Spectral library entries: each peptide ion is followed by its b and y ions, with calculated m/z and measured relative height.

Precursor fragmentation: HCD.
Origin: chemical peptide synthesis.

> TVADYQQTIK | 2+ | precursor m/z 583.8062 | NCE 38
	(1065.5575,317) [y(9)]
	(966.4891,9756) [y(8)]
	(895.4520,3335) [y(7)]
	(780.4250,4539) [y(6)]
	(617.3617,2216) [y(5)]
	(489.3031,2866) [y(4)]
	(390.7162,234) [y(6)(2+)]
	(387.1874,299) [b(4)]
	(361.2445,3755) [y(3)]
	(272.1605,611) [b(3)]
	(260.1969,1176) [y(2)]
	(201.1234,10000) [b(2)]
	(147.1128,2893) [y(1)]

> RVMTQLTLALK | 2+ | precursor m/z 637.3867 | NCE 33
	(1127.6605,1915) [b(10)]
	(1014.5765,4456) [b(9)]
	(943.5394,4087) [b(8)]
	(830.4553,8169) [b(7)]
	(729.4076,5542) [b(6)]
	(616.3235,2375) [b(5)]
	(545.3657,295) [y(5)]
	(472.2733,953) [b(8)(2+)]
	(444.3181,418) [y(4)]
	(415.7313,1433) [b(7)(2+)]
	(365.2074,430) [b(6)(2+)]
	(331.2340,1227) [y(3)]
	(260.1969,4133) [y(2)]
	(147.1128,10000) [y(1)]

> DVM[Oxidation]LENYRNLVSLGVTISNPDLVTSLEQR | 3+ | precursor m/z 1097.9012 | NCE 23
	(1572.8228,1617) [y(14)]
	(1563.7836,1183) [b(13)]
	(1471.7751,1245) [y(13)]
	(1450.6995,781) [b(12)]
	(1363.6675,2443) [b(11)]
	(1358.6910,5039) [y(12)]
	(1271.6591,3601) [y(11)]
	(1157.6161,10000) [y(10)]
	(1011.0222,1016) [b(18)(2+)]
	(945.5364,1278) [y(8)]
	(910.9642,1035) [b(16)(2+)]
	(860.4404,832) [b(15)(2+)]
	(832.4523,1810) [y(7)]
	(810.9061,3252) [b(14)(2+)]
	(733.3839,3325) [y(6)]
	(725.8534,869) [b(12)(2+)]
	(682.3373,1523) [b(11)(2+)]
	(632.8032,672) [b(10)(2+)]
	(632.3362,1012) [y(5)]
	(579.3117,648) [y(10)(2+)]
	(432.2201,630) [y(3)]
	(362.1380,682) [b(3)]
	(303.1775,737) [y(2)]
	(175.1190,1037) [y(1)]

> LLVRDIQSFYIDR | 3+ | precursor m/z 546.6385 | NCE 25
	(1235.6783,78) [b(10)]
	(1156.5634,40) [y(9)]
	(1072.6150,851) [b(9)]
	(1041.5364,24) [y(8)]
	(928.4523,437) [y(7)]
	(925.5466,1732) [b(8)]
	(838.5145,1587) [b(7)]
	(800.3937,5771) [y(6)]
	(762.9121,2544) [y(12)(2+)]
	(713.3617,2700) [y(5)]
	(710.4559,2460) [b(6)]
	(706.3701,10000) [y(11)(2+)]
	(656.8359,798) [y(10)(2+)]
	(618.3428,68) [b(10)(2+)]
	(597.3719,843) [b(5)]
	(566.2933,7920) [y(4)]
	(536.8111,189) [b(9)(2+)]
	(482.3449,97) [b(4)]
	(464.7298,170) [y(7)(2+)]
	(463.2769,922) [b(8)(2+)]
	(419.7609,1282) [b(7)(2+)]
	(403.2299,3130) [y(3)]
	(400.7005,311) [y(6)(2+)]
	(357.1845,662) [y(5)(2+)]
	(355.7316,331) [b(6)(2+)]
	(326.2438,110) [b(3)]
	(299.1896,250) [b(5)(2+)]
	(290.1459,729) [y(2)]
	(283.6503,811) [y(4)(2+)]
	(241.6761,29) [b(4)(2+)]
	(227.1754,2378) [b(2)]
	(202.1186,30) [y(3)(2+)]
	(175.1190,724) [y(1)]

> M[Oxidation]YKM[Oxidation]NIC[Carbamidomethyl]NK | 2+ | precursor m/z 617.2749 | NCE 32
	(923.4437,1908) [y(7)]
	(813.3633,1552) [b(6)]
	(795.3488,3567) [y(6)]
	(648.3134,1752) [y(5)]
	(462.2255,1595) [y(7)(2+)]
	(421.1864,3376) [y(3)]
	(261.1557,2566) [y(2)]
	(147.1128,10000) [y(1)]

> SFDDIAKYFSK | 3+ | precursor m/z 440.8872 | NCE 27
	(1087.5095,106) [b(9)]
	(1086.5466,110) [y(9)]
	(971.5197,234) [y(8)]
	(940.4411,159) [b(8)]
	(856.4927,417) [y(7)]
	(777.3777,19) [b(7)]
	(743.4086,2369) [y(6)]
	(672.3715,976) [y(5)]
	(617.3112,3164) [y(10)(2+)]
	(578.2457,35) [b(5)]
	(544.2766,6587) [y(4)]
	(543.7769,10000) [y(9)(2+)]
	(486.2635,1458) [y(8)(2+)]
	(465.1616,184) [b(4)]
	(428.7500,1469) [y(7)(2+)]
	(381.2133,481) [y(3)]
	(372.2080,272) [y(6)(2+)]
	(350.1347,145) [b(3)]
	(336.6894,120) [y(5)(2+)]
	(272.6419,48) [y(4)(2+)]
	(235.1077,1107) [b(2)]
	(234.1448,699) [y(2)]
	(147.1128,532) [y(1)]

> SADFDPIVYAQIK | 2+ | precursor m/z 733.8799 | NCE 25
	(1308.6835,965) [y(11)]
	(1193.6565,1116) [y(10)]
	(1046.5880,3201) [y(9)]
	(1008.4673,205) [b(9)]
	(931.5612,10000) [y(8)]
	(845.4039,806) [b(8)]
	(834.5084,581) [y(7)]
	(746.3356,376) [b(7)]
	(721.4243,1348) [y(6)]
	(690.3639,141) [y(12)(2+)]
	(654.8453,164) [y(11)(2+)]
	(622.3559,2372) [y(5)]
	(597.3319,129) [y(10)(2+)]
	(536.1987,4038) [b(5)]
	(523.7977,276) [y(9)(2+)]
	(466.2842,1951) [y(8)(2+)]
	(459.2926,1133) [y(4)]
	(421.1718,1026) [b(4)]
	(388.2554,366) [y(3)]
	(274.1034,5161) [b(3)]
	(260.1969,468) [y(2)]
	(159.0764,1863) [b(2)]
	(147.1128,898) [y(1)]

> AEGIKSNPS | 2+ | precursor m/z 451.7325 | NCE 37
	(702.3781,1646) [y(7)]
	(700.3624,1749) [b(7)]
	(645.3566,328) [y(6)]
	(586.3195,823) [b(6)]
	(532.2725,1697) [y(5)]
	(371.1925,496) [b(4)]
	(317.1456,403) [y(3)]
	(258.1085,2542) [b(3)]
	(203.1026,10000) [y(2)]
	(201.0870,4404) [b(2)]
	(106.0499,3303) [y(1)]

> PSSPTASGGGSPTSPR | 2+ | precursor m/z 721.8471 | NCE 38
	(1345.6343,1810) [y(15)]
	(1258.6022,1594) [y(14)]
	(1171.5702,5503) [y(13)]
	(1084.4906,481) [b(13)]
	(1074.5175,3411) [y(12)]
	(973.4697,5962) [y(11)]
	(902.4326,10000) [y(10)]
	(815.4006,6699) [y(9)]
	(758.3792,2363) [y(8)]
	(701.3577,1234) [y(7)]
	(644.3362,747) [y(6)]
	(586.2888,1880) [y(13)(2+)]
	(557.3042,2483) [y(5)]
	(541.2617,399) [b(6)]
	(470.2245,239) [b(5)]
	(369.1768,246) [b(4)]
	(359.2037,640) [y(3)]
	(272.1717,1332) [y(2)]
	(272.1241,1731) [b(3)]
	(185.0921,2766) [b(2)]
	(175.1190,973) [y(1)]